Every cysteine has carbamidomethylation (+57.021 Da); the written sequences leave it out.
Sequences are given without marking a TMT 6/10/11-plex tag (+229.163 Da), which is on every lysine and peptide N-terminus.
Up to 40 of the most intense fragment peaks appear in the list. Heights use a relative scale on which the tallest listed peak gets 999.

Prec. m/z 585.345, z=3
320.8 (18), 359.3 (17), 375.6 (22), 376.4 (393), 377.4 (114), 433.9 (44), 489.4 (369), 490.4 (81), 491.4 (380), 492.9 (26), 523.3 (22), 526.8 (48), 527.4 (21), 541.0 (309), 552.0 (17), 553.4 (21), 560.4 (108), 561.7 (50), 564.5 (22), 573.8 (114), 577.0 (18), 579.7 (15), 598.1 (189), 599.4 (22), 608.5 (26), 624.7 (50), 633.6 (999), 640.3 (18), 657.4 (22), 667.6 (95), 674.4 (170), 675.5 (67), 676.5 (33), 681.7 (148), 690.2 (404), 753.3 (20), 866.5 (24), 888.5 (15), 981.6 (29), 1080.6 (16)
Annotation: 376.4 (y1), 489.4 (y2), 560.4 (y3), 674.4 (y4), 888.5 (y6), 753.3 (b5), 866.5 (b6), 433.9 (b6^2), 981.6 (b7), 491.4 (b7^2), 1080.6 (b8), 541.0 (b8^2), 598.1 (b9^2), 633.6 (b10^2), 690.2 (b11^2), 657.4 (y4-NH3), 681.7 (b11-NH3^2), 490.4 (y2+i), 675.5 (y4+i)
Peptide: HSADLLDVNAIK
Match probability: 99%
Alternative assignments: -
Modifications: only the fixed ones | Matched intensity: 83% | Bonds covered: 7 of 11 | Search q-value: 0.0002 | From protein: E3 ubiquitin-protein ligase (PAPYR_5673, A0ABQ8UGX6) | Position in protein: 3230-3241 | Organism: Paratrimastix pyriformis | Residues whose order the peaks leave open: H1-L5

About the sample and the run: Source organism: Paratrimastix pyriformis. Experimental condition: material: cells; tmt channels: differential centrifugation subcellular fractions (LOPIT). The digestion used trypsin. For these measurements the instrument was Orbitrap Fusion and fragmentation was done by CID. Expect fragment mass errors of up to 0.5 m/z.